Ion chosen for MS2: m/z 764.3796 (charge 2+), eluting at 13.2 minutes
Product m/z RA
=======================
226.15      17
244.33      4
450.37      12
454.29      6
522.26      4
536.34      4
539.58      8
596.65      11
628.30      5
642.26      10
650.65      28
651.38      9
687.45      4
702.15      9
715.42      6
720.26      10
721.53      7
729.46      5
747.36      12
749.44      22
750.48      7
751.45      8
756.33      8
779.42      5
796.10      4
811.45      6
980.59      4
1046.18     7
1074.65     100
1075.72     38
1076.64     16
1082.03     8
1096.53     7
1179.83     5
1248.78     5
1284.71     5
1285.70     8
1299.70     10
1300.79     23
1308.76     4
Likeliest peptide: PMPQPIDSSSPFPK
Est. probability: 0.85
Mods: none
Matched intensity: 53%
Backbone bonds with an ion: 4 of 13
Taxon: Rattus norvegicus
Neutral mass: 1526.745 Da
Order taken from the database: P1-M2, P3-Q4, P5-D7, S8-F12, P13-K14
Ions assigned: 1074.65 = y10, 1075.72 = y10 M+1, 650.65 = y12++, 749.44 = y7, 226.15 = y2-H2O, 1299.70 = y12, 751.45 = a7, 750.48 = y7 M+1, 454.29 = b4, 779.42 = b7, 1284.71 = b12, 244.33 = y2

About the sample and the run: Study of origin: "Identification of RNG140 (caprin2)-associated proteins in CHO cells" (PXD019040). Organism of origin: Rattus norvegicus. Anti-GFP agarose immunoprecipitation from cell lysates, PBS washes, SDS-PAGE with Coomassie staining, excision of gel slices, in-gel trypsin digestion, LC-MS/MS on an LTQ Orbitrap Elite. Sample details: strain: CHO; material: cells; genotype: stable expression of RNG140-GFP; treatment: anti-GFP immunoprecipitation; extract: immunoprecipitate, in-gel trypsin digest. Protease used: trypsin. Instrument = LTQ Orbitrap Elite. Expect fragment mass errors of up to 0.5 m/z.